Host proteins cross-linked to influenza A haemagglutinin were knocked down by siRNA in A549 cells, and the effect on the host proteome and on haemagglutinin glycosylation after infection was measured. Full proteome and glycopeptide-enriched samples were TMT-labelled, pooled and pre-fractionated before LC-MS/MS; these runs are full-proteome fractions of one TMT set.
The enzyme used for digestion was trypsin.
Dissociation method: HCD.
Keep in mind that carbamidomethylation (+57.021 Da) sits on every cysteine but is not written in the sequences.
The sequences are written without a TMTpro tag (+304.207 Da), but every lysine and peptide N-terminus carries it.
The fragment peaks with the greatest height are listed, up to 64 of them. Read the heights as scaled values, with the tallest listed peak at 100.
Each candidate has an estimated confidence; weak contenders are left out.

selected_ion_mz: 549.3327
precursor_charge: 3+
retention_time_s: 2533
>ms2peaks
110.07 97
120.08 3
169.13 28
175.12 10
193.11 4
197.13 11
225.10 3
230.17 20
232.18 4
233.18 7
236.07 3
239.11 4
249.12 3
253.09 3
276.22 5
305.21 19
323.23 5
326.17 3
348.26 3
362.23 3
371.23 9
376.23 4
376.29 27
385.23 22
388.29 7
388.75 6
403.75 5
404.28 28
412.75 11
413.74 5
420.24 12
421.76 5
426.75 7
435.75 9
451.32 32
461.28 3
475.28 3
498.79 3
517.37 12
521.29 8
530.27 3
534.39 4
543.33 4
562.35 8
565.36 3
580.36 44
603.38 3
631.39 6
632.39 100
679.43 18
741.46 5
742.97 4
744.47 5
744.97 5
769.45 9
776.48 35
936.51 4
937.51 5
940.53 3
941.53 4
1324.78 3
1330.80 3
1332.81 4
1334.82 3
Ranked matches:
1. VIDHTPVEK - near certain, 99%
PTMs: only the fixed ones | Error: +4.0 ppm | Bond coverage: 8 of 8 | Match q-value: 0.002 | Organism: Homo sapiens | Observed mass: 1644.976 Da | Stretches of unproven order: none
Annotation:
451.32  y1
580.36  y2
679.43  y3
776.48  y4
388.75  y4^2
404.28  b1
517.37  b2
632.39  b3
769.45  b4
385.23  b4^2
435.75  b5^2
562.35  y2-18
498.79  y6-18^2
376.23  b4-18^2
426.75  b5-18^2
475.28  b6-18^2
376.29  a1
741.46  a4
543.33  prec-18^3
169.13  internal-PV-28
197.13  internal-PV
225.10  internal-DH-28
239.11  internal-HT
253.09  internal-DH
326.17  internal-PVE
110.07  Imm-H
305.21  intact tag